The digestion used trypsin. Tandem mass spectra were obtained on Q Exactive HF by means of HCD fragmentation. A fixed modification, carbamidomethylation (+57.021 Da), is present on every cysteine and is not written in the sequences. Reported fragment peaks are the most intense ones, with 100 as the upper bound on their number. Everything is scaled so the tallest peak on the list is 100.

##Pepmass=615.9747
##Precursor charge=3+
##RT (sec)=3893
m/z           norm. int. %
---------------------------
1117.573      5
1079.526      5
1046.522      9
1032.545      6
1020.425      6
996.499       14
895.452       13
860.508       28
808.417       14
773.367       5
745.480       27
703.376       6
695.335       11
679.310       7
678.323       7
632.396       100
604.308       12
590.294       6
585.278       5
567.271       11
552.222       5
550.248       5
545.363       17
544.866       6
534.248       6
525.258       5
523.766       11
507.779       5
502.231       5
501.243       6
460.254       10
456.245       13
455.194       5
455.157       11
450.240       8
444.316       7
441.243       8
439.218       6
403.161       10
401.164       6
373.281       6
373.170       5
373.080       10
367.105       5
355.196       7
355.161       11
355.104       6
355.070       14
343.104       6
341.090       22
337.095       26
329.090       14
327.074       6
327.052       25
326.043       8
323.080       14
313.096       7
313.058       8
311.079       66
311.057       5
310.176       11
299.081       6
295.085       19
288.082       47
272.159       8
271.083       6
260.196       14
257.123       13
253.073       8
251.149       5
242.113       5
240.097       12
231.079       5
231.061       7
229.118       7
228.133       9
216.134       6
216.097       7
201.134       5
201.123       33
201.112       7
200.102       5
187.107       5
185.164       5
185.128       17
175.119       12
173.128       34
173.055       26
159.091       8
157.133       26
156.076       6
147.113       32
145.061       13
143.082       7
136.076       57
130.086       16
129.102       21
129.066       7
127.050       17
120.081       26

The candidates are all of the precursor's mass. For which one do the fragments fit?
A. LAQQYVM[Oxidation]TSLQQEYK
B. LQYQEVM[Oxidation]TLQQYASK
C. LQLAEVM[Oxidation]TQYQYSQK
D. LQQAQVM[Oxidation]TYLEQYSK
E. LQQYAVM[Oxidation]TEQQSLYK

A, namely LAQQYVM[Oxidation]TSLQQEYK. Matching b and y ions: 12 for A, 1 for B, 2 for C, 4 for D and 6 for E.

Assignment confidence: 99%
Matched peaks: 136.076 is immonium Y | 147.113 is y(1) | 157.133 is a(2) | 129.102 is y(1)-H2O | 185.128 is b(2) | 130.086 is y(1)-NH3 | 996.499 is y(8) | 808.417 is y(6) | 895.452 is y(7) | 604.308 is b(5) | 695.335 is y(5) | 310.176 is y(2) | 567.271 is y(4) | 441.243 is b(4) | 703.376 is b(6) | 439.218 is y(3) | 550.248 is y(4)-NH3